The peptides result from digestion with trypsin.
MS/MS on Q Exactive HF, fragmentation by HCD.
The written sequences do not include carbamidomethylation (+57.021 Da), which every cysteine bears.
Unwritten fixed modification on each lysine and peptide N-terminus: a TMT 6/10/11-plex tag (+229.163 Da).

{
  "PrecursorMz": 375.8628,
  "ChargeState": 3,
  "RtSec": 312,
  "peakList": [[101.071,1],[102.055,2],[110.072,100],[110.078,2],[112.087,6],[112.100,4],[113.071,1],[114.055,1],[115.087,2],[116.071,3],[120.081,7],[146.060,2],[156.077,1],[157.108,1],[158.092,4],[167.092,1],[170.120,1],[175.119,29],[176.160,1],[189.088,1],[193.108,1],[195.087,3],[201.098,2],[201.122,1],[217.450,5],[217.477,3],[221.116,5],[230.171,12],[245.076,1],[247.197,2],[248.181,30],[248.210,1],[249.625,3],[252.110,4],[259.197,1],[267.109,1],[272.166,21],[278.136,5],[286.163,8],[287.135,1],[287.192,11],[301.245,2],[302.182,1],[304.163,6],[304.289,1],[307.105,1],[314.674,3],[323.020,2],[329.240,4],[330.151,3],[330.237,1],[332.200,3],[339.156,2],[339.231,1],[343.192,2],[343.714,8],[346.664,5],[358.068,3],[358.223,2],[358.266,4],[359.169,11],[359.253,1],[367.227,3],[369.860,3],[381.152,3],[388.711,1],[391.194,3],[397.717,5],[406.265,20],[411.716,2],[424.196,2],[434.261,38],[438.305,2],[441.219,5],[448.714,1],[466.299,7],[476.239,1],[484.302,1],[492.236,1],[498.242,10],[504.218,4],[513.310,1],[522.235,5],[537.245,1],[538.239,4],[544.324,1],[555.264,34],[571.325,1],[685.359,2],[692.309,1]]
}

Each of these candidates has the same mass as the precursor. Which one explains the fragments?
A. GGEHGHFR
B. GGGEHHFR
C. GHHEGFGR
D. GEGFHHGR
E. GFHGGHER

The answer is GFHGGHER, option E.

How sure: almost certain, 99%
Fragment ions: 110.07 (H immonium) | 434.26 (b2) | 555.26 (y5) | 175.12 (y1) | 406.27 (a2) | 230.17 (tag ion) | 287.19 (b1) | 498.24 (y4) | 286.16 (b3++) | 120.08 (F immonium) | 112.09 (R-NH3 immonium) | 304.16 (y2) | 221.12 (y3++) | 346.66 (y6++) | 278.14 (y5++) | 441.22 (y3) | 158.09 (y1-NH3) | 252.11 (int HGG) | 538.24 (y5-NH3) | 314.67 (b4++) | 195.09 (int HG) | 381.15 (int GGHE) | 249.63 (y4++) | 369.86 (parent-H2O+++) | 102.06 (E immonium) | 685.36 (b5) | 411.72 (b6++) | 424.20 (y3-NH3) | 287.14 (y2-NH3) | 571.33 (b3) | 167.09 (int HG-CO) | 157.11 (y1-H2O) | 476.24 (b7++) | 537.25 (y5-H2O) | 259.20 (a1) | 267.11 (int HE)